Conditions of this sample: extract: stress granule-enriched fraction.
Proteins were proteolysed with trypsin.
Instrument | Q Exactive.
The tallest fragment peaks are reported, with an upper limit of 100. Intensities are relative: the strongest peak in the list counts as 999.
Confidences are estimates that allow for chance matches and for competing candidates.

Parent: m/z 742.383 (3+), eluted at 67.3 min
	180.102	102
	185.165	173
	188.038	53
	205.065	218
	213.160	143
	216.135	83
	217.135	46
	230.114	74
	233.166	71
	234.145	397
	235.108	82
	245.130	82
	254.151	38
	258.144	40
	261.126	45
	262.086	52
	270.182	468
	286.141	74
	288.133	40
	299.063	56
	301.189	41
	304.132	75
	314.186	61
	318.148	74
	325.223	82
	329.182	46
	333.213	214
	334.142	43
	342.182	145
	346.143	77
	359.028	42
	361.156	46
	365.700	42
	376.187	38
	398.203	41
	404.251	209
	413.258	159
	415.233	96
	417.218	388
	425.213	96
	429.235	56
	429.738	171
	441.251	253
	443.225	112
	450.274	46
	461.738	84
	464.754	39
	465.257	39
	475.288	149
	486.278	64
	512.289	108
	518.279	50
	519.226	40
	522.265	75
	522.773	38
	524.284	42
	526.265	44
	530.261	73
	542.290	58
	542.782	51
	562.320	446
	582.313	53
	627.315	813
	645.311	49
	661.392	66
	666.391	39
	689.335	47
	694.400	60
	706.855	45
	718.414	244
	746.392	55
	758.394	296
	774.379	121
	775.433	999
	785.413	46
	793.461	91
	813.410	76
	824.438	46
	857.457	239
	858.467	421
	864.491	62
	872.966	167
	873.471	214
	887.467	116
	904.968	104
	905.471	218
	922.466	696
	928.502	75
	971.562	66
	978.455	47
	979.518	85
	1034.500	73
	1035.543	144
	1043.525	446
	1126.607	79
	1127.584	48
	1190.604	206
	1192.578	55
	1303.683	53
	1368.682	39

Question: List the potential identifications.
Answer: VLGM[Oxidation]PPFVADFLM[Oxidation]GGVSAAVSK
P(correct): 99%

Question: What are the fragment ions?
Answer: {"185.165": "a2", "205.065": "internal-GM[Oxidation]", "213.160": "b2", "216.135": "y2-H2O", "217.135": "internal-PF-CO", "230.114": "internal-SAA", "234.145": "y2", "245.130": "internal-PF", "258.144": "internal-VSA", "261.126": "internal-LM[Oxidation]", "262.086": "internal-M[Oxidation]GG", "270.182": "b3", "286.141": "internal-VAD", "318.148": "internal-LGM[Oxidation]", "329.182": "internal-VSAA", "333.213": "y3", "334.142": "internal-ADF", "342.182": "internal-PPF", "361.156": "internal-M[Oxidation]GGV", "376.187": "internal-DFL", "404.251": "y4", "415.233": "internal-PFVA", "417.218": "b4", "429.738": "y10-CH4SO++", "441.251": "internal-PPFV", "450.274": "b5-CH4SO", "461.738": "y10++", "475.288": "y5", "486.278": "y11-CH4SO++", "512.289": "internal-PPFVA", "518.279": "y11++", "530.261": "internal-PFVAD", "562.320": "y6", "627.315": "internal-PPFVAD", "661.392": "y7", "718.414": "y8", "758.394": "b7", "775.433": "y9", "793.461": "b8-CH4SO", "857.457": "b8", "858.467": "y10-CH4SO", "872.966": "y18-CH4SO++", "873.471": "y18-CH4SO++ M+1", "904.968": "y18++", "905.471": "y18++ M+1", "922.466": "y10", "928.502": "b9", "1035.543": "y11", "1043.525": "b10", "1190.604": "b11", "1303.683": "b12", "1368.682": "y14"}

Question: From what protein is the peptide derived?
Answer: ADP/ATP translocase (FUG_LOCUS355984, A0A2H3FKN8, Gibberella zeae), residues 9 to 30.

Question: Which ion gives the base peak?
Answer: m/z 775.433 is y9: the last 9 residues (GGVSAAVSK), charge 1+.

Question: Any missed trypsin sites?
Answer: None present.